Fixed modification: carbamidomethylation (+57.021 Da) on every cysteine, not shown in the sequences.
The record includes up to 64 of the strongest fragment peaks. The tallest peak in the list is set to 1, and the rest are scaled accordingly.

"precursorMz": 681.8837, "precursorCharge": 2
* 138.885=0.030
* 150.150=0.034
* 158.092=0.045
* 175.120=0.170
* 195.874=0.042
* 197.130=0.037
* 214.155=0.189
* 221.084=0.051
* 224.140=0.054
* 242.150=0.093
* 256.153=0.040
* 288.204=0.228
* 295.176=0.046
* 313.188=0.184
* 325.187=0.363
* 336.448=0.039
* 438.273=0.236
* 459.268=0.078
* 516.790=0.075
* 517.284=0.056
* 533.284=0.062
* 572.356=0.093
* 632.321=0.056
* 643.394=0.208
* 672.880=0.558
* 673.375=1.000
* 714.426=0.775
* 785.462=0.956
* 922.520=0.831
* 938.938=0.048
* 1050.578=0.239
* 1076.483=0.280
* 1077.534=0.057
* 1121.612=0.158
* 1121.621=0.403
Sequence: QLAQHAAALAAAAR
Conf.: almost certain, 99%
PTMs: none
Calculated monoisotopic mass: 1361.7528 Da
Precursor mass error: +0.0 ppm
Share of listed intensity explained: 77%
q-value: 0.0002
Protein match: Rap1 GTPase-GDP dissociation stimulator 1-A (LOC113495325, A0A7E5VNE1)
Position in protein: 464-477
Taxon: Trichoplusia ni
Order taken from the database: Q1-L2
Identified fragments: 158.092 y1-NH3+, 175.120 y1+, 214.155 a2+, 224.140 b2-H2O+, 242.150 b2+, 295.176 b3-H2O+, 313.188 b3+, 459.268 y5+, 517.284 y11-NH3++, 572.356 y6+, 632.321 b6-NH3+, 643.394 y7+, 672.880 precursor-H2O++, 673.375 precursor-NH3++, 714.426 y8+, 785.462 y9+, 922.520 y10+, 1050.578 y11+, 1121.621 y12+

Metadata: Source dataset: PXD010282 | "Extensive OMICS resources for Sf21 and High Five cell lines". The study covers Spodoptera frugiperda and Trichoplusia ni. Sample details: strain: High Five; material: cells; extract: tryptic peptides, high pH reversed-phase prefractionated; method: MaxQuant Andromeda peak list, HCD FTMS. The digest was prepared with trypsin. Peaks come from MaxQuant's processed lists, in which most multiply charged fragments are given as 1+.